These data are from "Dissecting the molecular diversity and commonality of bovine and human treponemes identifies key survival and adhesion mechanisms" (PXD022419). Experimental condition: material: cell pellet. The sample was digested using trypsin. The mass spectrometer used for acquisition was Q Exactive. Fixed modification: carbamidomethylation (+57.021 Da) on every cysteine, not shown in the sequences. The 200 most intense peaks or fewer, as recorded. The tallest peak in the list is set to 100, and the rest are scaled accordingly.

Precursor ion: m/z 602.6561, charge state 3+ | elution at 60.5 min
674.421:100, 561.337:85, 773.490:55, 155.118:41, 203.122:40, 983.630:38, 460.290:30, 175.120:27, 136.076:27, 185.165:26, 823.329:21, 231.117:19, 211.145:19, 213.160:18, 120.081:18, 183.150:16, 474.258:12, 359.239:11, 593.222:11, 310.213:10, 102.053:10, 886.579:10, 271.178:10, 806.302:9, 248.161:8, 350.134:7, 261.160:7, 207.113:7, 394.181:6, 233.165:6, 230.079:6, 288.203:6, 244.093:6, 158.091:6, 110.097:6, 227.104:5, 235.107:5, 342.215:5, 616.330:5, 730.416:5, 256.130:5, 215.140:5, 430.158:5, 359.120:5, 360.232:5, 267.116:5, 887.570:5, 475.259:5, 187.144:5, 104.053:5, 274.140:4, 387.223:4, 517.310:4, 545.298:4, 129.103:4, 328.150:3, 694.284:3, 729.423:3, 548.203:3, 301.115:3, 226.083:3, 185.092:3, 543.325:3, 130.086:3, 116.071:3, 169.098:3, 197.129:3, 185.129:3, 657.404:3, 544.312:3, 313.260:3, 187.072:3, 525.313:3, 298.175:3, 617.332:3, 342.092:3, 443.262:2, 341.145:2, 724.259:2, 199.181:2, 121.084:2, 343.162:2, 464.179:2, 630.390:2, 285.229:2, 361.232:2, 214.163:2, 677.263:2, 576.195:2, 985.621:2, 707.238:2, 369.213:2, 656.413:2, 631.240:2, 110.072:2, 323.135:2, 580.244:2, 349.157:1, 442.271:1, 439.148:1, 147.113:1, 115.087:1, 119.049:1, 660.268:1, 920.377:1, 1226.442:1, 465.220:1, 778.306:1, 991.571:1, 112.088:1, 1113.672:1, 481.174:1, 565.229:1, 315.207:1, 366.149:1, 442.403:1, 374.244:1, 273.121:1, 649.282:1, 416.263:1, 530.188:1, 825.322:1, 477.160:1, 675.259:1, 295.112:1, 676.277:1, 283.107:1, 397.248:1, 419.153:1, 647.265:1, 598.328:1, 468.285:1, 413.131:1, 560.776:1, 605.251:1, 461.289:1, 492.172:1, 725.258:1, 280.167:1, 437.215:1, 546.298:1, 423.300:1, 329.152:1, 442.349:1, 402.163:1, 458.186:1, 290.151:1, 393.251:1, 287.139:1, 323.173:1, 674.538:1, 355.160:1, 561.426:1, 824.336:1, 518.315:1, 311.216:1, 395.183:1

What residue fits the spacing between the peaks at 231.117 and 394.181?
Gap 163.064: tyrosine (Y), residue mass 163.063.

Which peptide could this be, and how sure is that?
VMYADNEPLVITTAIR (confident)

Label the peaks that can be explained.
175.120 (y1), 288.203 (y2), 359.239 (y3), 460.290 (y4), 561.337 (y5), 674.421 (y6), 773.490 (y7), 886.579 (y8), 983.630 (y9), 231.117 (b2), 394.181 (b3), 465.220 (b4), 580.244 (b5), 694.284 (b6), 823.329 (b7), 920.377 (b8), 158.091 (y1-NH3), 271.178 (y2-NH3), 342.215 (y3-NH3), 443.262 (y4-NH3), 543.325 (y5-H2O), 544.312 (y5-NH3), 656.413 (y6-H2O), 676.277 (b6-H2O), 677.263 (b6-NH3), 806.302 (b7-NH3), 203.122 (a2), 183.150 (int(PL-CO)), 185.129 (int(AI)), 185.165 (int(LV-CO)), 187.072 (int(AD)), 187.144 (int(IT-CO)), 197.129 (int(IT-H2O)), 207.113 (int(YA-CO)), 211.145 (int(PL)), 213.160 (int(LV)), 215.140 (int(IT)), 226.083 (int(NE-H2O)), 227.104 (int(EP)), 230.079 (int(DN)), 235.107 (int(YA)), 244.093 (int(NE)), 256.130 (int(TTA-H2O)), 267.116 (int(MY-CO)), 274.140 (int(TTA)), 295.112 (int(MY)), 301.115 (int(ADN)), 310.213 (int(PLV)), 323.135 (int(NEP-H2O)), 341.145 (int(NEP)), 350.134 (int(YAD)), 359.120 (int(DNE)), 366.149 (int(MYA)), 387.223 (int(ITTA)), 423.300 (int(PLVI)), 430.158 (int(ADNE)), 464.179 (int(YADN)), 481.174 (int(MYAD)), 104.053 (immonium M), 112.088 (immonium R-NH3), 136.076 (immonium Y), 214.163 (int(LV) M+1), 311.216 (int(PLV) M+1), 395.183 (b3 M+1), 461.289 (y4 M+1), 824.336 (b7 M+1)

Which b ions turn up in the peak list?
b2, b3, b4, b5, b6, b7 and b8.

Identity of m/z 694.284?
m/z: 694.284 | Ion: b6 | Description: the first 6 residues (VMYADN), charge 1+